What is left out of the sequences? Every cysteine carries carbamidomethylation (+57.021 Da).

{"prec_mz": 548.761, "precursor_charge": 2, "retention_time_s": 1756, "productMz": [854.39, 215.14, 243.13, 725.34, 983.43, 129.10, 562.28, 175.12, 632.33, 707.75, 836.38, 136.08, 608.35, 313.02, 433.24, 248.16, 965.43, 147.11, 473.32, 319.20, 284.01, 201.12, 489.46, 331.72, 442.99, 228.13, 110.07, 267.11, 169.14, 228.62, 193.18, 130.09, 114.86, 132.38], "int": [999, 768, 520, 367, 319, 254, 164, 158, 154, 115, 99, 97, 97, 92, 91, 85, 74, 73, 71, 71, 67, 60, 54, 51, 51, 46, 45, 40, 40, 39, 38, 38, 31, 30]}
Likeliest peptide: LEEYENATK - 99%
Monoisotopic mass: 1095.5084 Da
Explained intensity: 76%
From protein: Intraflagellar transport protein 56 (IFT56, A0AVF1)
Protein positions: 77-85
Measured neutral mass: 1095.507 Da
Stretches of unproven order: none
Marked peaks: 854.39 y7, 215.14 a2, 243.13 b2, 725.34 y6, 983.43 y8, 129.10 y1-H2O, 562.28 y5, 836.38 y7-H2O, 136.08 imm(Y), 433.24 y4, 248.16 y2, 965.43 y8-H2O, 147.11 y1, 319.20 y3, 130.09 y1-NH3

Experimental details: Taxonomy: Homo sapiens. Peptide fragmentation: HCD.